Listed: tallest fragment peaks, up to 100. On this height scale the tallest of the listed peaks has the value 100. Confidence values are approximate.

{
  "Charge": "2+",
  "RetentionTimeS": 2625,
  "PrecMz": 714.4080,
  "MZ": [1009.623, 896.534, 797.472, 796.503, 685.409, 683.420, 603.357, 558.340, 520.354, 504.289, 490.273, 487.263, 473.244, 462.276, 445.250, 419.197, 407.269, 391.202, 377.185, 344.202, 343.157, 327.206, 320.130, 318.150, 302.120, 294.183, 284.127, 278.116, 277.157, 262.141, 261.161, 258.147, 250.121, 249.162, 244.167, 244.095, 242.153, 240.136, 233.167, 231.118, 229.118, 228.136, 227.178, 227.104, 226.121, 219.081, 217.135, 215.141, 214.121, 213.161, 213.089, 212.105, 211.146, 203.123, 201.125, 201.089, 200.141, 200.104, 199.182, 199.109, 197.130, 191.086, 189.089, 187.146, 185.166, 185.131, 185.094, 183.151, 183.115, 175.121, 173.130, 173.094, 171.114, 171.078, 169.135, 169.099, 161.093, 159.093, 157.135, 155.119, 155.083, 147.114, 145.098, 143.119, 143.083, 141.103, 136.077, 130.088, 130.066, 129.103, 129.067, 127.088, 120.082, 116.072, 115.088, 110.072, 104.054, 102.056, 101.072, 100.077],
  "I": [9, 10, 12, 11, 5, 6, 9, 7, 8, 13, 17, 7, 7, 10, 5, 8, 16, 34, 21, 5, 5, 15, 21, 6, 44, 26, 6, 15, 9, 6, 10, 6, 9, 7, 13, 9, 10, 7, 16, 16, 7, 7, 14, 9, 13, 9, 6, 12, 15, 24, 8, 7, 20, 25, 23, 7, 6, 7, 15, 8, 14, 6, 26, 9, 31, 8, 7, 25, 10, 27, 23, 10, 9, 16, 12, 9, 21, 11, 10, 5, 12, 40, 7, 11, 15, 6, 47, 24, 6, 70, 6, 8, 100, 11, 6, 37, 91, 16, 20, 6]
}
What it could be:
1. TSMVLVNYLLFK - high
Molecular formula: C68H110N14O17S; Precursor mass error: +8.4 ppm; Matched intensity: 46%; Backbone bonds with an ion: 9 of 11; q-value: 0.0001; Precursor neutral mass: 1426.801 Da; Residues whose order the peaks leave open: T1-S2, V6-N7
Marked peaks: 104.054 [immonium M]; 120.082 [immonium F]; 129.103 [y1-H2O+]; 130.088 [y1-NH3+]; 136.077 [immonium Y]; 147.114 [y1+]; 161.093 [a2+]; 171.078 [b2-H2O+]; 189.089 [b2+]; 277.157 [y2-NH3+]; 294.183 [y2+]; 302.120 [b3-H2O+]; 318.150 [int SMV]; 320.130 [b3+]; 327.206 [int LVN]; 344.202 [int MVL]; 377.185 [int VNY]; 391.202 [a4+]; 407.269 [y3+]; 419.197 [b4+]; 490.273 [int LVNY]; 504.289 [int NYLL]; 520.354 [y4+]; 683.420 [y5+]; 896.534 [y7+]; 1009.623 [y8+]

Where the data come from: The study's record names Rattus norvegicus and Cavia porcellus. Digestion was done with trypsin. Instrument: Q Exactive; fragmentation: HCD.